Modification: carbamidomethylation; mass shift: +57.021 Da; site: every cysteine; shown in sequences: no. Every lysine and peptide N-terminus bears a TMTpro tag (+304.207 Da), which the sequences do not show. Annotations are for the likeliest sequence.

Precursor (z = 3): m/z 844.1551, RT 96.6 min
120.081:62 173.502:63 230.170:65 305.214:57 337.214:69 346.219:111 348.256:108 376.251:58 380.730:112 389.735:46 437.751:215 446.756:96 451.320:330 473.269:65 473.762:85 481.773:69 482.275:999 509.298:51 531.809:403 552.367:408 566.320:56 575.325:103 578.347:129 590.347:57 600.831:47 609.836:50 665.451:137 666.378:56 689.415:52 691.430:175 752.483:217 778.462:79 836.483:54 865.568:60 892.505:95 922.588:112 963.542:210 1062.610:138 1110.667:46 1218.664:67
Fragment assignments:
tag ion	305.21
a(1)	348.26
b(1)	376.25
y(1)	451.32
y(2)	552.37
b(3)	578.35
y(3)	665.45
b(4)	691.43
y(4)	752.48
b(5)	778.46
y(5)	865.57
b(6)	892.51
y(6)	922.59
b(7)	963.54
b(8)	1062.61
y(8)	1110.67
b(10)-H2O	1218.66
Peptide: ATTLSNAVSSLASTGLSLTK (near certain, 99%)
Mods: only the fixed ones
Formula: C97[13C]14H194N24[15N]4O37
Precursor error: -3.0 ppm
Matched intensity: 45%
Bond coverage: 14 of 19
Protein's organism: Rattus norvegicus
Neutral mass: 2529.443 Da

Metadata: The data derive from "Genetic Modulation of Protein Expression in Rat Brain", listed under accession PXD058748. Organism: Rattus norvegicus. Sample conditions: material: whole brain. Proteins were proteolysed with trypsin. MS2 spectra: HCD, acquired on Orbitrap Fusion.